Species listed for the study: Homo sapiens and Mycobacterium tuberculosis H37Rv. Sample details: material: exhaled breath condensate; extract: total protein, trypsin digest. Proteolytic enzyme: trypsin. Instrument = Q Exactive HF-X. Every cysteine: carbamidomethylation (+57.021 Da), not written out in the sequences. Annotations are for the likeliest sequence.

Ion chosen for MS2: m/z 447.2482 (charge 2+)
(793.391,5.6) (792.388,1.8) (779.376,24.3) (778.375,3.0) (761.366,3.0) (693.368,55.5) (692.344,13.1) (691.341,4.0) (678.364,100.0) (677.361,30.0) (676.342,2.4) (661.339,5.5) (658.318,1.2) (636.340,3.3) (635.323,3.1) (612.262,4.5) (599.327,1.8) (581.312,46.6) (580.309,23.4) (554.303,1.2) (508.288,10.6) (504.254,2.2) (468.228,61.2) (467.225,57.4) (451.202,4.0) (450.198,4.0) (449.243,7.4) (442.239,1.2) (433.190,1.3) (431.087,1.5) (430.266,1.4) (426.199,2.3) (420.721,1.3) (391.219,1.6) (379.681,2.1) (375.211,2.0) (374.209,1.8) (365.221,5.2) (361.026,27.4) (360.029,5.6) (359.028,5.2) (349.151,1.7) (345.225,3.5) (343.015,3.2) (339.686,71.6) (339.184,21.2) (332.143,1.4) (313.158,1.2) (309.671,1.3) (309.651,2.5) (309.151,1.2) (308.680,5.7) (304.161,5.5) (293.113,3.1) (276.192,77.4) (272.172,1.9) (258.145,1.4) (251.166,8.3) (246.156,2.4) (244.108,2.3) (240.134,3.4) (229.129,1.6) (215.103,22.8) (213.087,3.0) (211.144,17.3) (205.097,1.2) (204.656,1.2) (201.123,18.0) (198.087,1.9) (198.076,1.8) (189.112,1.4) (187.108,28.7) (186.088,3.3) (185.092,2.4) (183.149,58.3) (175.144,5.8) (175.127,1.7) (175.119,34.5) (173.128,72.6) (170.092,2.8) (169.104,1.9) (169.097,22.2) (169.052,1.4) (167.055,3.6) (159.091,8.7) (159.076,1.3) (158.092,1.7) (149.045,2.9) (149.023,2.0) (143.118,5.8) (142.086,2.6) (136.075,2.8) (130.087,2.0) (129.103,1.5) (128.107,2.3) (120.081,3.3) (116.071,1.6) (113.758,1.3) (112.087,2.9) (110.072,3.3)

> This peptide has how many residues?
It has 8 residues.

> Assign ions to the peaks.
173.128	a2
693.368	y6
175.119	y1
201.123	b2
508.288	y4
345.225	y3
240.134	b3-H2O
636.340	y5
112.087	imm. R-NH3
136.075	imm. Y
246.156	y2
676.342	y6-NH3
158.092	y1-NH3
229.129	y2-NH3
258.145	b3

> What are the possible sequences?
SIGQYVAR
Conf.: 90%
Further peaks fit a co-eluting peptide: VDPIYER (2+), giving b2 215.103, y2 304.161, y3 467.225, y4 580.309, y5 677.361, y6 792.388